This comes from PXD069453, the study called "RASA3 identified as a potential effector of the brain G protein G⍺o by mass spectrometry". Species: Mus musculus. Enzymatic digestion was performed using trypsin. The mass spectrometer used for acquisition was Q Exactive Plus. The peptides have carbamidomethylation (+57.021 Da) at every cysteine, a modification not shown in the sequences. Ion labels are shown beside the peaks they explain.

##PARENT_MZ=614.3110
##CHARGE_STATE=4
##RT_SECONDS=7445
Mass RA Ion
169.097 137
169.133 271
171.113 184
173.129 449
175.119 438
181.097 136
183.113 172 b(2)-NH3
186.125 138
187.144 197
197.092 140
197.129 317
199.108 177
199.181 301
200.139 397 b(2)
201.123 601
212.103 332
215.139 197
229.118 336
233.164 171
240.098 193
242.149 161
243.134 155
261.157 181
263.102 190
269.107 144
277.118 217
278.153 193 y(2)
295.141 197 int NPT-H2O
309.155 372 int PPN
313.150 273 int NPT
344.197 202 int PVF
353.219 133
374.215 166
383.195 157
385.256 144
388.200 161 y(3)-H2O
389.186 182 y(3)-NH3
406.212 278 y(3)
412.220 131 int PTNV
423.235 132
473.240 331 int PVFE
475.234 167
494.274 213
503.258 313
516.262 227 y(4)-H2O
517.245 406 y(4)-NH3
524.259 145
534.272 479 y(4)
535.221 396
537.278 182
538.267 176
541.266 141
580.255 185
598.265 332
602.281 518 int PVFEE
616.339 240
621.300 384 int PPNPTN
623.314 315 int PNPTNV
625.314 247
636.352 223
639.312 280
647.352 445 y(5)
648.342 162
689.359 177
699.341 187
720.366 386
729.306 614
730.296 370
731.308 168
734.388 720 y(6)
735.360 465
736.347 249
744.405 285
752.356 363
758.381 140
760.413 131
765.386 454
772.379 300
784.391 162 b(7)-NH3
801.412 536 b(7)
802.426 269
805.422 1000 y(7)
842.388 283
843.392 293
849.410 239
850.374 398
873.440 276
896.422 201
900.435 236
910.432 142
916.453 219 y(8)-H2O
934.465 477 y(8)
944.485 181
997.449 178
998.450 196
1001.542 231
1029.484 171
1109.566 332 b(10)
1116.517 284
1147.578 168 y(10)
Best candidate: AKPVFEEPPNPTNVEASLQQMK
Confidence: confident
Lower-ranked matches: nothing close
Precursor mass error: -4.5 ppm; Explained intensity: 34%; Protein: Tropomodulin-2 (Tmod2, Q9JKK7); Location: 172-193; Precursor neutral mass: 2453.215 Da; Order not shown by the fragments: A1-K2, P3-E7, P8-N10, P11-T12, N13-V14, M21-K22
Further peaks fit a co-eluting peptide: HSQALVEMAEQLEQAR (3+), giving y(1) 175.119, y(3) 374.215, y(4) 503.258, b(5) 537.278, y(5) 616.339, b(7) 765.386, y(7) 873.440, y(8) 944.485